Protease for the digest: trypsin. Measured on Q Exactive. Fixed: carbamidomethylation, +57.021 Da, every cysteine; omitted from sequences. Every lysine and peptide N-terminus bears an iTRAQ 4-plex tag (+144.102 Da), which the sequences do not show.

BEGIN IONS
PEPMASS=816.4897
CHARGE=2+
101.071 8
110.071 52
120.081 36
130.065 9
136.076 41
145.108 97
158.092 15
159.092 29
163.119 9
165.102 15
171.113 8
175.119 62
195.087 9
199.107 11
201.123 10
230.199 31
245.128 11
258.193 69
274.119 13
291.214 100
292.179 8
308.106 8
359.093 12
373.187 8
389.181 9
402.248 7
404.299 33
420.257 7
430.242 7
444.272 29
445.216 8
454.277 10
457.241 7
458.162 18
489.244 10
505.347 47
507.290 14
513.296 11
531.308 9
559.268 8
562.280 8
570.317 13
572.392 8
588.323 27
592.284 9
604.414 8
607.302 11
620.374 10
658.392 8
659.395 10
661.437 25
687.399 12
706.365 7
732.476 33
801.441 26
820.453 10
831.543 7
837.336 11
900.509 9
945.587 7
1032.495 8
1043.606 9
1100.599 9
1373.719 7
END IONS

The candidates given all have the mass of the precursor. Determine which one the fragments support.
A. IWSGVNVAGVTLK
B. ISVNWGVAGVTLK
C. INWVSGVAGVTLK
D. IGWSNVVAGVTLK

A: IWSGVNVAGVTLK. How many b and y ions match? 15 for A, 10 for B, 10 for C and 12 for D.

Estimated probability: 99%
Annotated peaks: 145.108 is whole tag; 159.092 is W immonium; 171.113 is internal VA; 201.123 is internal VT; 230.199 is a1; 258.193 is b1; 274.119 is internal WS; 291.214 is y1; 404.299 is y2; 444.272 is b2; 505.347 is y3; 513.296 is b3-H2O; 531.308 is b3; 570.317 is b4-H2O; 588.323 is b4; 604.414 is y4; 661.437 is y5; 687.399 is b5; 732.476 is y6; 801.441 is b6; 831.543 is y7; 900.509 is b7; 945.587 is y8